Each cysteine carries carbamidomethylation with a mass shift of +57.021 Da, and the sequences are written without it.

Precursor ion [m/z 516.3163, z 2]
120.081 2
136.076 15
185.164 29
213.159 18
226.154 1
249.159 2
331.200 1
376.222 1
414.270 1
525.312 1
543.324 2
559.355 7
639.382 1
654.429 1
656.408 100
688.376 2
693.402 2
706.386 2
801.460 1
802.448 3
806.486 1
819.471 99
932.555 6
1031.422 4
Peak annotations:
y5 559.355
y6 656.408
y7 819.471
y8 932.555
b2 213.159
b3 376.222
y6-NH3 639.382
y7-H2O 801.460
y7-NH3 802.448
a2 185.164
PTGRL internal 525.312
imm. Y 136.076
Assignment: VLYPTGRLI - 0.70; else VIYPARISL - 0.20; else VLSRSLPLF - 0.05
Different peptides fit this precursor.
Observed mass: 1030.618 Da

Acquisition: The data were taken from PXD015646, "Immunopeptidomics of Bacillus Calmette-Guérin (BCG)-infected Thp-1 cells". Experimental condition: organism: Homo sapiens infected with Mycobacterium bovis BCG; strain: THP-1; material: macrophage-like cells (PMA-differentiated); treatment: infection with BCG-GFP; extract: HLA class I-bound peptides (W6/32 immunoprecipitation); fraction: pooled odd HPLC fractions. No protease was used to prepare these peptides. The data come from Orbitrap Fusion Lumos.